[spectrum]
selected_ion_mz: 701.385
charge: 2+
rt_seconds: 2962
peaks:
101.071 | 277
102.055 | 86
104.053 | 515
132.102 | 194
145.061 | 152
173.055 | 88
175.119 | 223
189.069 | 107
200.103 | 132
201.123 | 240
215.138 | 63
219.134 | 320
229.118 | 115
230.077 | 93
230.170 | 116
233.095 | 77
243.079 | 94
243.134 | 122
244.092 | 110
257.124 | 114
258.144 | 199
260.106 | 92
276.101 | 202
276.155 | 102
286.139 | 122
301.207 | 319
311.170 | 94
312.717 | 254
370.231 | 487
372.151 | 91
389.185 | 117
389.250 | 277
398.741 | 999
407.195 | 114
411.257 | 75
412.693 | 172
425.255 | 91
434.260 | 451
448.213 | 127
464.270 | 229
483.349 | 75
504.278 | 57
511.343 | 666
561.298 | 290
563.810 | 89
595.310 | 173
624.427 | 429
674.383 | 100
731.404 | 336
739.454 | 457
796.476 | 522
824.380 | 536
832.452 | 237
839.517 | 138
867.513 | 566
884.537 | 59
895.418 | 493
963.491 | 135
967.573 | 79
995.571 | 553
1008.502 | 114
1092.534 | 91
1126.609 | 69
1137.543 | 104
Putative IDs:
* [TMT6plex]-APILDGAQMGSL [very high, 99%]
Modified residues: a TMT 6/10/11-plex tag on the N-terminus; Monoisotopic mass: 1400.7536 Da; Intensity explained: 47%; Protein: Dissimilatory-type sulfite reductase subunit alpha (dsrA, A0A6P1ZMT0); Position in protein: 333-344; Measured neutral mass: 1400.755 Da; Stretches of unproven order: P2-I3
Peak labels: 101.071 (Imm-Q); 104.053 (Imm-M); 132.102 (y1); 201.123 (y2-H2O); 219.134 (y2); 230.170 (tag ion); 244.092 (internal DGA); 257.124 (internal GAQ); 258.144 (y3-H2O); 276.101 (internal MGS); 276.155 (y3); 286.139 (internal LDG); 301.207 (b1); 372.151 (internal DGAQ); 389.185 (y4-H2O); 407.195 (y4); 483.349 (a3); 511.343 (b3); 624.427 (b4); 739.454 (b5); 796.476 (b6); 839.517 (a7); 867.513 (b7); 967.573 (a8); 995.571 (b8); 1126.609 (b9)

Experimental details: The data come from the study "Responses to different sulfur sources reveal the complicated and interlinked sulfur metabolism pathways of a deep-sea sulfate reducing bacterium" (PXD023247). This one is from Oceanidesulfovibrio marinus. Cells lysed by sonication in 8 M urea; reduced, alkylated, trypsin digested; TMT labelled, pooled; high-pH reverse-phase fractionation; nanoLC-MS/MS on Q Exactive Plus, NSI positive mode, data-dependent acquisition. Conditions of this sample: run type: fraction series; strain: CS1; material: cells. The protein sample was treated with trypsin for digestion. These are HCD spectra acquired on Q Exactive Plus.